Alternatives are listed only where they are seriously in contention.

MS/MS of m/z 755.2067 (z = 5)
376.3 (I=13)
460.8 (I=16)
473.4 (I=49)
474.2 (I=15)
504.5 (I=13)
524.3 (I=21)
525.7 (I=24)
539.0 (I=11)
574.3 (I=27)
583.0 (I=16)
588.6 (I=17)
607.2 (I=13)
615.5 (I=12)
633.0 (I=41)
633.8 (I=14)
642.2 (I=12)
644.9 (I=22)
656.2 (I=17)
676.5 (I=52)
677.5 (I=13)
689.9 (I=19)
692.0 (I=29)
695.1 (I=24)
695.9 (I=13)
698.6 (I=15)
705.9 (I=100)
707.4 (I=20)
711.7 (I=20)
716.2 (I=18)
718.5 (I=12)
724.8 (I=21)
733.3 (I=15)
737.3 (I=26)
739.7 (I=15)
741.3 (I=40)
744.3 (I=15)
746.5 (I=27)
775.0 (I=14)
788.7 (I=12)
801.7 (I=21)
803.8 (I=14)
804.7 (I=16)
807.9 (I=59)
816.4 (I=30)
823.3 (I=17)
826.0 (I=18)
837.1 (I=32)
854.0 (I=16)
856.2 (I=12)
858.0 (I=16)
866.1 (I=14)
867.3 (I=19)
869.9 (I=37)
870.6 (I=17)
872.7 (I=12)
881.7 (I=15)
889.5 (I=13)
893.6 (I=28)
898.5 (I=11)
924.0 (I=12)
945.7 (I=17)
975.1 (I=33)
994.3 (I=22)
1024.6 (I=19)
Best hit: (tmt)-APGFGGFGSSAVSGGSTAAMITETIIETDK(tmt)PK(tmt) (confidence 0.99)
Mods: a TMT 6/10/11-plex tag on the N-terminus, a TMT 6/10/11-plex tag on K30 and a TMT 6/10/11-plex tag on K32
Formula: C158[13C]12H274N37[15N]3O53S
Mass error: -1.0 ppm
Bonds covered: 8 of 31
From protein: Coatomer subunit delta (ARCN1, P48444)
Taxon: Homo sapiens
Order taken from the database: A1-G6, F7-A11, G14-A19, M20-T28, D29-K30
Fragment annotation:
376.3,y1
473.4,y2
474.2,y2 M+1
633.0,b12(2+)
676.5,b13(2+)
716.2,b6
807.9,y19(3+)
837.1,y20(3+)
869.9,y21(3+)
898.5,b19(2+)
945.7,y4

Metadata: Sample species: Homo sapiens. The proteins had been digested by trypsin. Instrument = Orbitrap Fusion Lumos; fragmentation = CID. Expect fragment mass errors of up to 0.5 m/z.